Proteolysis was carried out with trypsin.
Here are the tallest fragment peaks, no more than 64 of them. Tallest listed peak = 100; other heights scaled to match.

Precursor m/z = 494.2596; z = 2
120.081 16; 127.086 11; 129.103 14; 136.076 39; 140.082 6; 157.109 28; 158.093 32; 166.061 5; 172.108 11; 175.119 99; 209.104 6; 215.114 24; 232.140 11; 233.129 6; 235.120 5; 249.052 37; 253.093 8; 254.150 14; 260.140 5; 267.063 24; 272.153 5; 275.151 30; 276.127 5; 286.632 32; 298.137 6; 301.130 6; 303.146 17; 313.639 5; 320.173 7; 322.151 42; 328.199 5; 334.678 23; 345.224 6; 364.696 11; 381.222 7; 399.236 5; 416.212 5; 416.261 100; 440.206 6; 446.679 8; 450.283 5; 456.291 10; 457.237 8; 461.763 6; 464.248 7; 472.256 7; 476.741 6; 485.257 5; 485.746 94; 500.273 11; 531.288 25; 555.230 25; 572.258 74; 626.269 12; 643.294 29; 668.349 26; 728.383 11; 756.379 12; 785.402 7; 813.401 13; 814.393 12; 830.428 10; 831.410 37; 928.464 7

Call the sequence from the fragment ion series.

Precursor at m/z 494.2596 and 2+, hence neutral mass 986.505 Da.

Start at 19.018 (water plus a proton) and follow the y series from the C-terminus:
y1 175.119: +156.101 = R
y2 232.140: +57.021 = G
y3 345.224: +113.084 = L/I
y4 416.261: +71.037 = A
y5 531.288: +115.027 = D
y6 668.349: +137.061 = H
y7 831.410: +163.061 = Y
Gap from the last y ion to MH+: 156.10 = R

b ladder, read from the N-terminal end, beginning with a proton (1.007):
b2 320.173: +319.166 = a gap, perhaps R + Y
b4 572.258: +252.085 = a gap, perhaps D + H
b5 643.294: +71.036 = A
b6 756.379: +113.085 = L/I
b7 813.401: +57.022 = G
Step from the final b ion to the whole peptide (MH+ - H2O): 156.10 = R

The spectrum is assigned to RYHDAIGR, calculated mass 986.505 Da. These steps cannot tell L from I.

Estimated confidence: very strong
Interpreted peaks: 416.261 (y4), 175.119 (y1), 485.746 (parent-NH3++), 572.258 (b4), 322.151 (b5++), 136.076 (imm. Y), 831.410 (y7), 286.632 (b4++), 158.093 (y1-NH3), 643.294 (b5), 157.109 (y1-H2O), 668.349 (y6), 531.288 (y5), 555.230 (b4-NH3), 215.114 (y2-NH3), 334.678 (y6++), 303.146 (b2-NH3), 813.401 (b7), 756.379 (b6), 626.269 (b5-NH3), 814.393 (y7-NH3), 232.140 (y2), 728.383 (a6), 253.093 (HD internal), 785.402 (a7), 320.173 (b2), 301.130 (YH internal), 440.206 (b3-NH3), 345.224 (y3), 313.639 (b5-NH3++), 485.257 (parent-H2O++), 416.212 (y7++), 328.199 (y3-NH3), 399.236 (y4-NH3)